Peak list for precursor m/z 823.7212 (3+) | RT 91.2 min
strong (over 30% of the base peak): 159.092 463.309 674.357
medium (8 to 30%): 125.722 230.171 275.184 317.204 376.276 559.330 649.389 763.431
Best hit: (tmt)-SIEDPFDQDDWENWSK(tmt)
Est. probability: 90%
Molecular formula: C105[13C]8H159N23[15N]2O37; Precursor error: -4.9 ppm; Bond coverage: 7 of 15; From protein: Beta-enolase isoform X1 (eno3, A0AC58IJ50); Measured neutral mass: 2468.142 Da
Assigned peaks:
m/z 159.092: immonium W
m/z 230.171: cleaved tag
m/z 317.204: b1
m/z 376.276: y1
m/z 463.309: y2
m/z 559.330: b3
m/z 649.389: y3
m/z 674.357: b4
m/z 763.431: y4

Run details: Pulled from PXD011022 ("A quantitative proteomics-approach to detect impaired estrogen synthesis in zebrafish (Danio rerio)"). Source organism: Danio rerio. Conditions of this sample: material: liver; time: 21 days exposure. Protease used: trypsin. Instrument: Q Exactive.